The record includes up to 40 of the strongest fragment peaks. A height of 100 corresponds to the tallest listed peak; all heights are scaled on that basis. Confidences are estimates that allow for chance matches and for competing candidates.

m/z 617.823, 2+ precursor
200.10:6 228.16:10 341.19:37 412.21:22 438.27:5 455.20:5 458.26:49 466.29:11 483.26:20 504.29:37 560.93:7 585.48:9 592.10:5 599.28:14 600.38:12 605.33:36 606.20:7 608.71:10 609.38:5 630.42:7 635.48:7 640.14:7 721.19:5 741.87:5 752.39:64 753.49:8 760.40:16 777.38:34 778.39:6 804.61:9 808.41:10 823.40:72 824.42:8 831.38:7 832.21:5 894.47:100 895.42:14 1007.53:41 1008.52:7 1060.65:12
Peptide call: NLLAAFM(+15.99)PWR
Match confidence: very high
Could also be: n/a
Modified residues: oxidation on M7
Elemental formula: C58H87N15O13S
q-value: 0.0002
Measured neutral mass: 1233.631 Da
Residues whose order the peaks leave open: P8-W9
Annotated peaks: a2+ 200.10 | b2+ 228.16 | b3+ 341.19 | b4+ or y6++ 412.21 | y3+ 458.26 | b5-NH3+ 466.29 | b5+ 483.26 | y8++ 504.29 | y9++ 560.93 | y4+ 605.33 | y4+ isotope 606.20 | prec-H2O++ 608.71 | b6+ 630.42 | y5+ 752.39 | y5+ isotope 753.49 | b7-NH3+ 760.40 | b7+ 777.38 | b7+ isotope 778.39 | y6+ 823.40 | y6+ isotope 824.42 | y7+ 894.47 | y7+ isotope 895.42 | y8+ 1007.53 | y8+ isotope 1008.52 | b9+ 1060.65

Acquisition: Sample conditions: run type: fraction series; organism: Methanosaeta and Candidatus Velamenicoccus archaeovorus (enrichment culture); material: cells; medium: methanogenic medium with limonene as carbon source; extract: 10 000 S pellet (10kS cells); fraction: gel slice 01. Peptides were generated by digestion with trypsin. Note that the data were acquired on LTQ Orbitrap Velos with CID fragmentation. Fragment masses are of low resolution, good to about 0.5 m/z.